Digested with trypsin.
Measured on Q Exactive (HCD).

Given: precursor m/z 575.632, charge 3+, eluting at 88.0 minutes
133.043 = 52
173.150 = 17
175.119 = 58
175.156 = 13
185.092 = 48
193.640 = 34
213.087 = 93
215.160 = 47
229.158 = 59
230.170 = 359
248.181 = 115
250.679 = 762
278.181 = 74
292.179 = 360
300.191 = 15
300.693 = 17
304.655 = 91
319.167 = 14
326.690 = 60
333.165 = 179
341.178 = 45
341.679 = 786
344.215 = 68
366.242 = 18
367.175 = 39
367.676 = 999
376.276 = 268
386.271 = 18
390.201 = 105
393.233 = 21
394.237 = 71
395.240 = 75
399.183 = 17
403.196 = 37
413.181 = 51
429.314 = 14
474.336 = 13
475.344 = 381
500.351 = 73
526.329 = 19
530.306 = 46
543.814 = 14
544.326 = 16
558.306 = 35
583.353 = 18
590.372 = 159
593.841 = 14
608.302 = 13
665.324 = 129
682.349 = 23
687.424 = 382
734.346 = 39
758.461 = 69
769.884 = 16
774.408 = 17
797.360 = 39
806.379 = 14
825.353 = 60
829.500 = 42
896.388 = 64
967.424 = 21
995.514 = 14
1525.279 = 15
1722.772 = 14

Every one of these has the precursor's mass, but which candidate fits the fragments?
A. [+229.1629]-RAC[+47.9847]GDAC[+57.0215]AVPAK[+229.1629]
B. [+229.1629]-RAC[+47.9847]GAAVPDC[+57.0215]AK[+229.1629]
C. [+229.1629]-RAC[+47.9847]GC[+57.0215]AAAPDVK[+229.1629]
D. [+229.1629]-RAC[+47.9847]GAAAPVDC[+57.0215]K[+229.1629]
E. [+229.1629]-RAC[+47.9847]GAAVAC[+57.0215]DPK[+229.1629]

C
Matched b and y ions per candidate: 8 for A, 8 for B, 18 for C, 8 for D and 8 for E.

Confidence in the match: 90%
Assignments: y4 = 687.424, y2 = 475.344, tag ion = 230.170, y1 = 376.276, b4 2+ = 333.165, y3 = 590.372, b4 = 665.324, b3 2+ = 304.655, y5 = 758.461, y4 2+ = 344.215, b6 = 896.388, b5 = 825.353, b2 2+ = 229.158, Imm-C(cam) = 133.043, b5 2+ = 413.181, y6 = 829.500, a5 = 797.360, b1 2+ = 193.640, b7 = 967.424, b1 = 386.271, a2 = 429.314, b3 = 608.302